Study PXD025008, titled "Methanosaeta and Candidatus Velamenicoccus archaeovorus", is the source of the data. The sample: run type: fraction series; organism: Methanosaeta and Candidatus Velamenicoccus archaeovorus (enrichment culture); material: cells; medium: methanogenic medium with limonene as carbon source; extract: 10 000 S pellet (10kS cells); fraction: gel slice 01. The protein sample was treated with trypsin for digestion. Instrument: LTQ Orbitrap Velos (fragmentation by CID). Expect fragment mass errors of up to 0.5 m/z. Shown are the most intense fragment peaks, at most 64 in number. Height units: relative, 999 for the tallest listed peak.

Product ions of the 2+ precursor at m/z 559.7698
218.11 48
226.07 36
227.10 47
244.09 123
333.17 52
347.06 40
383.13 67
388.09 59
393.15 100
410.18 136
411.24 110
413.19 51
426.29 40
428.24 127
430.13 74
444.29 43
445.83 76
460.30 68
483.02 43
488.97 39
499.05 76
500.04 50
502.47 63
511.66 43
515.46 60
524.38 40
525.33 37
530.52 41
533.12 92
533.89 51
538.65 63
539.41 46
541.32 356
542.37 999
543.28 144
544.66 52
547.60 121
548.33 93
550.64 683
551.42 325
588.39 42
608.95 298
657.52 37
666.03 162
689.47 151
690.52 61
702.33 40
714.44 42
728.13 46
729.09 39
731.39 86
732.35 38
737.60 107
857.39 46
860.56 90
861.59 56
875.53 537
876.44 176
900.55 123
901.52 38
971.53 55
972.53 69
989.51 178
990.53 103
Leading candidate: DQGETQEALK
Chance of being right: 99%
Other contenders: none
Elemental formula: C45H75N13O20; Theoretical neutral mass: 1117.5251 Da; Share of listed intensity explained: 30%; Stretches of unproven order: D1-Q2, E7-L9
Peak annotations: 460.30 (y4), 588.39 (y5 +Q), 689.47 (y6 +T), 410.18 (y7^2 +E), 875.53 (y8 +G), 244.09 (b2 +DQ), 430.13 (b4 +GE), 972.53 (b9), 226.07 (b2-H2O), 227.10 (b2-NH3), 413.19 (b4-NH3), 550.64 (precursor-H2O^2), 690.52 (y6 13C), 876.44 (y8 13C)